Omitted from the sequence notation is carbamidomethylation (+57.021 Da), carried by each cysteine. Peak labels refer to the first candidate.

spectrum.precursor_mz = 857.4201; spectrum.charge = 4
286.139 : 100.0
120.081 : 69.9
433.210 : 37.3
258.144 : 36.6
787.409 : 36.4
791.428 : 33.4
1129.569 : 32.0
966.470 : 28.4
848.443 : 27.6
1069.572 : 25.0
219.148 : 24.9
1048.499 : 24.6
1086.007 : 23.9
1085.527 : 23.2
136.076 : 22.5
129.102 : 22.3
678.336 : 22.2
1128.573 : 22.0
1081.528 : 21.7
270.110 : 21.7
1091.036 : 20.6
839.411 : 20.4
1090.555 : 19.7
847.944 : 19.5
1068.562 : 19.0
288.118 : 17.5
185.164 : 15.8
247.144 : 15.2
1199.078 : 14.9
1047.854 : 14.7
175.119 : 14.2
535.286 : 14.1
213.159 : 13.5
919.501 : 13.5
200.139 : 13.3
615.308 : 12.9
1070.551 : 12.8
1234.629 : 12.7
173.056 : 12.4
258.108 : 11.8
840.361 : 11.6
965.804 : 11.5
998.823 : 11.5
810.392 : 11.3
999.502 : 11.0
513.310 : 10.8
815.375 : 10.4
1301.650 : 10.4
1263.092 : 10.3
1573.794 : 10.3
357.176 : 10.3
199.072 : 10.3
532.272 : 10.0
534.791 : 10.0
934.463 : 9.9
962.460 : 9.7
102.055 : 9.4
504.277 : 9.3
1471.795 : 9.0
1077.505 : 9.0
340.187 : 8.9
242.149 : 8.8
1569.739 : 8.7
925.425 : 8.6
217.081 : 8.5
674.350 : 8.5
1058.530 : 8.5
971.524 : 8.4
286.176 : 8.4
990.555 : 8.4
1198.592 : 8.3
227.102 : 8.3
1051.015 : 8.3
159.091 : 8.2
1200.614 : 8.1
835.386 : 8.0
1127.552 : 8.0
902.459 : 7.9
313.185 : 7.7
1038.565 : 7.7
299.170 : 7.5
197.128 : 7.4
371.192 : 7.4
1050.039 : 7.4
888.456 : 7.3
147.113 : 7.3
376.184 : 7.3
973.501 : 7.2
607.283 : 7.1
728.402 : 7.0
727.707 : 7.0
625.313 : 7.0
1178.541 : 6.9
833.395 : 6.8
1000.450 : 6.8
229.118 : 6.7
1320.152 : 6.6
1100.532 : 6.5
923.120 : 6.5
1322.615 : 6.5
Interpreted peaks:
  175.119 y1 +R
  678.336 y6
  791.428 y7 +L
  990.555 y9 +AK
  1234.629 y11 +DE
  674.350 y12^2+ +I
  1573.794 y14 +PE
  787.409 y14^2+
  934.463 y16^2+ +YM
  1090.555 y19^2+ +PSK
  1198.592 y21^2+ +TD
  1263.092 y22^2+ +E
  965.804 y25^3+ +EQL
  998.823 y26^3+ +V
  1047.854 y27^3+ +F
  1085.527 y28^3+ +I
  173.056 b2 +DG
  286.139 b3 +I
  433.210 b4 +F
  532.272 b5 +V
  902.459 b8 +EQL
  1081.528 y19-18^2+
  258.144 a3
  313.185 int. PSK
  340.187 int. PEI
  357.176 int. VEQ
  371.192 int. EQL
  376.184 int. FVE
  102.055 imm. E
  120.081 imm. F
  136.076 imm. Y
First choice: DGIFVEQLETDPSKYMPEIDEAKLSESTVR - 0.99
Modifications: none; Chemical formula: C149H236N36O54S; Monoisotopic mass: 3425.6548 Da; Share of listed intensity explained: 42%; Cleavages seen: 15 of 29

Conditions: enzyme=trypsin. Which instrument and fragmentation? Orbitrap Exploris 480 and HCD.